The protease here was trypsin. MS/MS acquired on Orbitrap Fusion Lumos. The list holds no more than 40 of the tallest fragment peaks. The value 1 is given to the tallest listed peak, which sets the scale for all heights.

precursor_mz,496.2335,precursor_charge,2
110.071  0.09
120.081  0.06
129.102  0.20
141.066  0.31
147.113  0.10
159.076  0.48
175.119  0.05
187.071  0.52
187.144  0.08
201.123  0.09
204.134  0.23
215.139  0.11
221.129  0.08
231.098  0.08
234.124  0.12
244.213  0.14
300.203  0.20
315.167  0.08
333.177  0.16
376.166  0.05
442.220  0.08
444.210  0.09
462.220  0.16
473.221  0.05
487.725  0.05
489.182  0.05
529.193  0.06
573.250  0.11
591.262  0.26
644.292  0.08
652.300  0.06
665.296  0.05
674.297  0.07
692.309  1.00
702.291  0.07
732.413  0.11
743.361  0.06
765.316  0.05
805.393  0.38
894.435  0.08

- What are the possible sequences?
  #1 GEITEEEGK [99%]

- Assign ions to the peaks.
  692.309: y6 | 187.071: b2 | 159.076: a2 | 805.393: y7 | 591.262: y5 | 204.134: y2 | 129.102: y1-H2O | 462.220: y4 | 333.177: y3 | 215.139: internal IT | 573.250: y5-H2O | 147.113: y1 | 444.210: y4-H2O | 315.167: y3-H2O | 187.144: internal IT-CO | 231.098: internal TE | 674.297: y6-H2O | 473.221: internal EITE | 489.182: internal TEEE

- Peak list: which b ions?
  b2.

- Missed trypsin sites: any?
  Zero.

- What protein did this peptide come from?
  Nitrogen fixation protein NifU (EHI_049620, A0A8U0WQ51), residues 30 to 38.

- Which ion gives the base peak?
  At m/z 692.309: y6, corresponding to the last 6 residues (TEEEGK), charge 1+.